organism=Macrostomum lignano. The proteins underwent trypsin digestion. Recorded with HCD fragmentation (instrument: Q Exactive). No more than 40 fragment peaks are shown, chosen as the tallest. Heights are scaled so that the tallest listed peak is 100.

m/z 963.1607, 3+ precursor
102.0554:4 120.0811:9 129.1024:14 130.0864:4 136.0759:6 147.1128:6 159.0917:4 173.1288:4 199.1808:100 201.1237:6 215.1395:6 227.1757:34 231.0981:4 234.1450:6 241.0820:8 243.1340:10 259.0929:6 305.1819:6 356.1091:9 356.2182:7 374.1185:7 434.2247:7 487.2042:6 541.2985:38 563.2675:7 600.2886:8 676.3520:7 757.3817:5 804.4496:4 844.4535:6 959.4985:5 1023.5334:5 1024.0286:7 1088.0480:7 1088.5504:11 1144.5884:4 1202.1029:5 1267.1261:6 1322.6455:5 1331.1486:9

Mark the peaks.
y1 147.11, y2 234.15, y3 305.18, y4 434.22, y5 563.27, y6 676.35, y7 804.45, y15++ 844.45, y17++ 959.50, y18++ 1023.53, y19++ 1088.05, y20++ 1144.59, y21++ 1202.10, y23++ 1331.15, b2 227.18, b3 356.22, b5 600.29, y1-H2O 129.10, y1-NH3 130.09, y23-NH3++ 1322.65, a2 199.18, int. IE-CO 215.14, int. TE 231.10, int. EE-H2O 241.08, int. IE 243.13, int. EE 259.09, int. EED-H2O 356.11, int. EED 374.12, int. IEED 487.20, imm E 102.06, y18++ iso1 1024.03, y19++ iso1 1088.55

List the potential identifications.
LIEEDLEQTEGRLQEATQKLEEASK
Estimated probability: 90%

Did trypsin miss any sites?
2 left uncut: after R12 and K19.